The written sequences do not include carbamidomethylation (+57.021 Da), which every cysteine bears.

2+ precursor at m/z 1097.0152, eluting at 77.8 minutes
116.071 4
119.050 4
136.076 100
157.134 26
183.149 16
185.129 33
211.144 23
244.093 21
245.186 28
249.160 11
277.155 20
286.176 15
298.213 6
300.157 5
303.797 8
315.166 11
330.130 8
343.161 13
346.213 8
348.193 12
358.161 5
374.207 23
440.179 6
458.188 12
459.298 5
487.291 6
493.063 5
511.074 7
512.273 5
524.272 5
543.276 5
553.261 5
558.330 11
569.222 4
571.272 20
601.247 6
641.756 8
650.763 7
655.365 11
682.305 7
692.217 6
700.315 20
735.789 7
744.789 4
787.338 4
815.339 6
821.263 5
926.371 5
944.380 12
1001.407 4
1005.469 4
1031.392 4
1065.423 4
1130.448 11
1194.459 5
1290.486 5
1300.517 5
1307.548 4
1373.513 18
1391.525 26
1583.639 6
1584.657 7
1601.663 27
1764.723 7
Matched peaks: 245.186 y2 +IL, 244.093 b3 +GAD, 343.161 b4 +V, 458.188 b5 +D, 571.272 b6 +L, 700.315 b7 +E, 815.339 b8 +D, 944.380 b9 +E, 1001.407 b10 +G, 1130.448 b11 +E, 1290.486 b12 +C, 1391.525 b13 +T, 1601.663 b15 +PL, 1764.723 b16 +Y, 298.213 y3-H2O, 440.179 b5-H2O, 553.261 b6-H2O, 682.305 b7-H2O, 926.371 b9-H2O, 1373.513 b13-H2O, 1583.639 b15-H2O, 315.166 a4, 543.276 a6, 157.134 int. IA-CO, 183.149 int. PL-CO, 185.129 int. IA, 211.144 int. PL, 249.160 int. LY-CO, 277.155 int. LY, 330.130 int. DVD, 348.193 int. YIA, 358.161 int. DLE, 374.207 int. PLY, 487.291 int. PLYI, 558.330 int. PLYIA, 136.076 immonium Y
Suggested sequence: GADVDLEDEGECTPLYIAIL
Reliability: 0.99
Elemental formula: C95H149N21O36S
Theoretical neutral mass: 2192.0195 Da
Precursor mass error: -1.7 ppm
Cleavages seen: 14 of 19
Measured neutral mass: 2192.016 Da

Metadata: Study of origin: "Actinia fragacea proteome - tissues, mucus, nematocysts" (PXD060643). Derived from Actinia fragacea. Protease: trypsin. Spectra from Q Exactive HF, fragmentation method HCD.